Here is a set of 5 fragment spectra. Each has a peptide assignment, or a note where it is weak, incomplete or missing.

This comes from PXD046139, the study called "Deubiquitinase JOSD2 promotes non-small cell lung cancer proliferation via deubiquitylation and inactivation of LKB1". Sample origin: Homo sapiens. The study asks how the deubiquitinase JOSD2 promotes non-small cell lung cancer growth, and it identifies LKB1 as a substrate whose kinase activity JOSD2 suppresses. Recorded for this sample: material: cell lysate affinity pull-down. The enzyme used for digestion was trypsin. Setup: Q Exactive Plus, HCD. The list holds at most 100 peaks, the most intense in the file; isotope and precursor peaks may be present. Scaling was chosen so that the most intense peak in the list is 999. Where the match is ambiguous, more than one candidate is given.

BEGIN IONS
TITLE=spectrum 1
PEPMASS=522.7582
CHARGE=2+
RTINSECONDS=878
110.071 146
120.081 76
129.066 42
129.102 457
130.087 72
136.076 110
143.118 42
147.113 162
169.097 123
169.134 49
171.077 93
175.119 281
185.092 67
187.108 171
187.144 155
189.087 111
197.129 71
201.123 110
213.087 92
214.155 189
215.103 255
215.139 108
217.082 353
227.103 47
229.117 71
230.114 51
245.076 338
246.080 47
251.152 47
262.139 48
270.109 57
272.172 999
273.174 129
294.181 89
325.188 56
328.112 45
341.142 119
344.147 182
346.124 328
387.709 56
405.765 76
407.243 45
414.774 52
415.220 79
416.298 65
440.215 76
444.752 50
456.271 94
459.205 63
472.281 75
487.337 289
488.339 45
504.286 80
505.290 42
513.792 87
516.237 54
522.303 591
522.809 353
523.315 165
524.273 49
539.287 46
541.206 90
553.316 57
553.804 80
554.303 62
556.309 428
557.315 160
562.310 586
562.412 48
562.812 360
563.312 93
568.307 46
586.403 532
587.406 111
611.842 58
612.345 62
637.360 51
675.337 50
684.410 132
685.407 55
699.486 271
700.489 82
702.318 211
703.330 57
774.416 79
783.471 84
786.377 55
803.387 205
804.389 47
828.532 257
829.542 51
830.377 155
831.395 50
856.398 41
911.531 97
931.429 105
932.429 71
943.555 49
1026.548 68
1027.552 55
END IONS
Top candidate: ITQWEDPR (0.90)
Monoisotopic mass: 1043.5036 Da
Mass error: -1.7 ppm
Explained intensity: 18%
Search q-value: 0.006
Fragment ions: 175.119 y1+, 272.172 y2+, 516.237 y4+, 702.318 y5+, 830.377 y6+, 931.429 y7+, 215.139 b2+, 197.129 b2-H2O+, 325.188 b3-H2O+, 187.144 a2+, 273.174 y2+ M+1, 932.429 y7+ M+1

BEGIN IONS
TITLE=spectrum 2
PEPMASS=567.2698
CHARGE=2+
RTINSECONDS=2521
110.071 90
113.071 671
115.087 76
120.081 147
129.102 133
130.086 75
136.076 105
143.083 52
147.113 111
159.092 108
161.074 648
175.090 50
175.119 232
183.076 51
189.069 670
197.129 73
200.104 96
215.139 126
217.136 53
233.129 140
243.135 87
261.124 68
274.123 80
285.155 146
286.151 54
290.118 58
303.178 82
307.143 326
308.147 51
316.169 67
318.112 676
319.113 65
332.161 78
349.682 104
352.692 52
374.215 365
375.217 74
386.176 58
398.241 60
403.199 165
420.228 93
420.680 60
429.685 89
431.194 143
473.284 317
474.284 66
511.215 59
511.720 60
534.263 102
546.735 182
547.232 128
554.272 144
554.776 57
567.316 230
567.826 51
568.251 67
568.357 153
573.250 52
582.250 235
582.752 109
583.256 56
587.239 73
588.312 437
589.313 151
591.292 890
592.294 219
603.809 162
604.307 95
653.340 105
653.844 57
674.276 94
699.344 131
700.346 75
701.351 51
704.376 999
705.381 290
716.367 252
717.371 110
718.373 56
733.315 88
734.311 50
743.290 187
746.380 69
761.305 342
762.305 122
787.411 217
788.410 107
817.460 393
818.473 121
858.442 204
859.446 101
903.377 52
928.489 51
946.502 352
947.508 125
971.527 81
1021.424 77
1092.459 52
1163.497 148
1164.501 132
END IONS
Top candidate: no confident match

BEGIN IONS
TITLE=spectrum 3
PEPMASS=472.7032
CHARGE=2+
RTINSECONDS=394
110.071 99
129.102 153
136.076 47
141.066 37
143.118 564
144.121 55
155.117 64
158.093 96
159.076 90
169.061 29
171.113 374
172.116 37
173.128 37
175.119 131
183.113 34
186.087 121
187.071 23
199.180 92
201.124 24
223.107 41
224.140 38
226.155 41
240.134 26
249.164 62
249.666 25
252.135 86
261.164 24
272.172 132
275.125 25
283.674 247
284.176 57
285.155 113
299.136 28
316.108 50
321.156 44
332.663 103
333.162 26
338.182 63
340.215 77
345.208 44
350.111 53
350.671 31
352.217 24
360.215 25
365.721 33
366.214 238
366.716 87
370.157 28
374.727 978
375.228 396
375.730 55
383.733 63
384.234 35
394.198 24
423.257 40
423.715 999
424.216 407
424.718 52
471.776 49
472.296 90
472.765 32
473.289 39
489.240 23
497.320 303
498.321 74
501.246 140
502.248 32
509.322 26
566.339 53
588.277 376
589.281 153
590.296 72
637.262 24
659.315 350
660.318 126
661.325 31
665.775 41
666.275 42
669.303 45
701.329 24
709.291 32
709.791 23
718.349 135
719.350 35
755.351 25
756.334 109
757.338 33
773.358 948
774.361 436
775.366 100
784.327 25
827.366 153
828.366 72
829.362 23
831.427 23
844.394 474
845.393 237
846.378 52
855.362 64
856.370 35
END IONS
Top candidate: not identified

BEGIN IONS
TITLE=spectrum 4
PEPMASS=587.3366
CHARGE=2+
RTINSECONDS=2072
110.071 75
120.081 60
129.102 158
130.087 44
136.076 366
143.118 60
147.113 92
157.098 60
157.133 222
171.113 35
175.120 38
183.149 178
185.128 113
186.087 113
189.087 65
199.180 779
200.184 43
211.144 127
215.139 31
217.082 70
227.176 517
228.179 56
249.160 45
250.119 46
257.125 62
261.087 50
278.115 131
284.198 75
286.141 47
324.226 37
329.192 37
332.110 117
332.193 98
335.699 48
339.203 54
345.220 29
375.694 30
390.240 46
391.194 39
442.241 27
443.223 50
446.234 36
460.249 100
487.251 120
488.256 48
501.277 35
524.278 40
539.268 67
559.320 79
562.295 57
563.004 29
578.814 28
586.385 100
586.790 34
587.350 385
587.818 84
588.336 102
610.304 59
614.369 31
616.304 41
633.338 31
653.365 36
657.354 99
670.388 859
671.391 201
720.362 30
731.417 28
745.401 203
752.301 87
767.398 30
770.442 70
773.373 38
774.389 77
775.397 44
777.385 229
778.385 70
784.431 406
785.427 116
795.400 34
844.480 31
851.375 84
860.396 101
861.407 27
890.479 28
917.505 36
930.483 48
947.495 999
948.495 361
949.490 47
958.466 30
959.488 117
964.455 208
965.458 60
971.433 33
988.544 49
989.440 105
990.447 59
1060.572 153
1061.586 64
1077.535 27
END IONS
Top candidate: unassigned

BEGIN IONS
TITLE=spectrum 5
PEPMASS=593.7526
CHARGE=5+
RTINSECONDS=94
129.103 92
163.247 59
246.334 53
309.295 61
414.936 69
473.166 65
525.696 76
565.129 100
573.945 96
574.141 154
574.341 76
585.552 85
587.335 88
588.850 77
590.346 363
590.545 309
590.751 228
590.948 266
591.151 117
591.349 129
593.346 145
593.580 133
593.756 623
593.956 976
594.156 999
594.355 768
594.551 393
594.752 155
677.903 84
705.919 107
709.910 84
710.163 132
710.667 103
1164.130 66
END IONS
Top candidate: unidentified